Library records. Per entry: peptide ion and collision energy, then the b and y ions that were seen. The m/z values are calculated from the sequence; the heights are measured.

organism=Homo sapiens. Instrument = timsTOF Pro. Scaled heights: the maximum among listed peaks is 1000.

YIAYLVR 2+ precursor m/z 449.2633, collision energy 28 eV
{274.187, 231} = y2,
{277.155, 199} = b2,
{348.192, 112} = b3,
{550.335, 182} = y4,
{621.372, 1000} = y5,
{734.456, 197} = y6

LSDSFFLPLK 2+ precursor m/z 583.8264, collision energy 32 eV
{316.150, 378} = b3,
{357.250, 1000} = y3,
{470.334, 413} = y4,
{550.251, 286} = b5,
{617.402, 239} = y5,
{697.319, 795} = b6,
{764.471, 309} = y6,
{851.503, 425} = y7,
{907.456, 425} = b8,
{966.529, 317} = y8,
{1053.562, 876} = y9

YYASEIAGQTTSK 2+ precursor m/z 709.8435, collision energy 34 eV
{327.134, 632} = b2,
{335.193, 439} = y3,
{398.171, 816} = b3,
{436.240, 264} = y4,
{485.203, 289} = b4,
{564.299, 314} = y5,
{614.246, 795} = b5,
{621.320, 841} = y6,
{692.357, 669} = y7,
{727.330, 694} = b6,
{798.367, 284} = b7,
{805.441, 1000} = y8,
{855.388, 163} = b8,
{934.484, 268} = y9,
{983.447, 289} = b9,
{1021.516, 682} = y10,
{1084.495, 464} = b10,
{1092.553, 728} = y11,
{1255.616, 423} = y12